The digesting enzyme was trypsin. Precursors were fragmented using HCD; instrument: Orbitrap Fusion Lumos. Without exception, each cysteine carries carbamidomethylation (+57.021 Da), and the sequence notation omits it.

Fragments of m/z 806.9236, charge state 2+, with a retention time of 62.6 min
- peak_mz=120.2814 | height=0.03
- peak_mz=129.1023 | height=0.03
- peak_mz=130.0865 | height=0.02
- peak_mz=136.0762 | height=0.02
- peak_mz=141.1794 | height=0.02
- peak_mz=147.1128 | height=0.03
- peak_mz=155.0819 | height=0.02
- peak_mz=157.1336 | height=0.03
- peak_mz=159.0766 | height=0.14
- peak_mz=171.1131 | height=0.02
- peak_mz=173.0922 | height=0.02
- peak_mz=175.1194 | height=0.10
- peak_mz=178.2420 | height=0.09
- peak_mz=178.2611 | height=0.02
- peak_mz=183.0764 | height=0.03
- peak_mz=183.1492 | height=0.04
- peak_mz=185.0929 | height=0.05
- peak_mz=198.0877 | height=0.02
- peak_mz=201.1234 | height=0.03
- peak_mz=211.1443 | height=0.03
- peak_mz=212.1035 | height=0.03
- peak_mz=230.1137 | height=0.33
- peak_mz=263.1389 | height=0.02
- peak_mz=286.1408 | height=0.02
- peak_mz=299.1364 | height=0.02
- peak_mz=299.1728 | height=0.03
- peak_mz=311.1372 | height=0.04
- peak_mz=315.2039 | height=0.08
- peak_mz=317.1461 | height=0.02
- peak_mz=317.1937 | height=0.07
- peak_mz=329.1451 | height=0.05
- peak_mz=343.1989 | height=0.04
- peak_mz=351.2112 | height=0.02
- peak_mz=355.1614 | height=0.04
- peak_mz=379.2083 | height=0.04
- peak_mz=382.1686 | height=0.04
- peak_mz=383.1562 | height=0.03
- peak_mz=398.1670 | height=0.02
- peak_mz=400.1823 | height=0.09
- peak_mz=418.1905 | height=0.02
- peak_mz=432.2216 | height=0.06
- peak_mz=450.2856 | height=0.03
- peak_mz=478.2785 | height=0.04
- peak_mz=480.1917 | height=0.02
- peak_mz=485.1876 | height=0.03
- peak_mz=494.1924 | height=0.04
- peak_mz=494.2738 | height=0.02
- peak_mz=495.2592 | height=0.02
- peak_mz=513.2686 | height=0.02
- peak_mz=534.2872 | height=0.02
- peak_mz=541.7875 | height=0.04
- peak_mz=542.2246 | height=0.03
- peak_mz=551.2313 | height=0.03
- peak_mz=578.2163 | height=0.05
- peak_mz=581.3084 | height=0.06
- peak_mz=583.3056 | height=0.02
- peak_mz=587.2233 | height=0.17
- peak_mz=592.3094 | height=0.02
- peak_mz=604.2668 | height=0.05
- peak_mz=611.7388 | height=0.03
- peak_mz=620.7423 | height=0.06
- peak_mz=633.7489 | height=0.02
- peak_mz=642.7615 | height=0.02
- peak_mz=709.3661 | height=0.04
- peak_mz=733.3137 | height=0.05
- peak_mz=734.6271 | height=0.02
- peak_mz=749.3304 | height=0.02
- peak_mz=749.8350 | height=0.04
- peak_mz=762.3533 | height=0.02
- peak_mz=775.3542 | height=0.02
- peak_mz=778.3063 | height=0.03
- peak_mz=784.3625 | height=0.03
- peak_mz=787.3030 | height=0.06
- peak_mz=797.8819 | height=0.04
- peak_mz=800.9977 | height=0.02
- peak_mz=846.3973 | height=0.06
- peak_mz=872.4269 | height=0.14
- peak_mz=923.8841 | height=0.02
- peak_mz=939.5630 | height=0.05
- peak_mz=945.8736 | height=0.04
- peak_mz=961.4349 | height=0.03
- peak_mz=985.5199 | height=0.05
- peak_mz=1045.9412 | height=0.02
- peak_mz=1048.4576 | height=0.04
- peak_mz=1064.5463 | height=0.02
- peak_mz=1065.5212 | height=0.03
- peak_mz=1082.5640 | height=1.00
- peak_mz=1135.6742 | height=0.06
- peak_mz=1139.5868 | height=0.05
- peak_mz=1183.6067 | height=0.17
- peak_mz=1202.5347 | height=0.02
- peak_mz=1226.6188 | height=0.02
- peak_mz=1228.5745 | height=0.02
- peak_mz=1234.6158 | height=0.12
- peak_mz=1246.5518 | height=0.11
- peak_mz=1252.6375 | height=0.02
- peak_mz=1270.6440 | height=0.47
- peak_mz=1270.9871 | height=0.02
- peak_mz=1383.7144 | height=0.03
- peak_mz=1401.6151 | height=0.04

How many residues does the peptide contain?
15 residues long.

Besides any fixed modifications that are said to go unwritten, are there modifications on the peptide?
No reportable modification.

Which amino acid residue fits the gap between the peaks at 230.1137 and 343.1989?
The residue mass of leucine or isoleucine (L/I) is 113.0841, which matches the gap of 113.0852.

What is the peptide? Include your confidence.
TGAISTPIYQSATFR [confident]

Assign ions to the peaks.
y1: 175.1194
y4: 494.2738
y5: 581.3084
y6: 709.3661
y7: 872.4269
y8: 985.5199
y9: 1082.5640
y9^2: 541.7875
y10: 1183.6067
y10^2: 592.3094
y11: 1270.6440
y12: 1383.7144
b2: 159.0766
b3: 230.1137
b4: 343.1989
y9-H2O: 1064.5463
y10-H2O^2: 583.3056
y11-H2O: 1252.6375
b3-H2O: 212.1035
b6-H2O: 513.2686
a4: 315.2039
internal-AT-H2O: 155.0819
internal-AT: 173.0922
internal-PI-CO: 183.1492
internal-IS: 201.1234
internal-PI: 211.1443
internal-STP: 286.1408
immonium Y: 136.0762

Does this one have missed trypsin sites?
No missed sites.

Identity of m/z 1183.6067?
The ion at m/z 1183.6067 is y10, corresponding to the last 10 residues (TPIYQSATFR), charge 1+.

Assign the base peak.
m/z 1082.5640 corresponds to y9, i.e. the last 9 residues (PIYQSATFR), charge 1+.

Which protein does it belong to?
Cysteine synthase / cystathionine gamma-synthase (Moth_1989, Q2RH04), residues 18 to 32 (not unique: other genes encoding it, 1).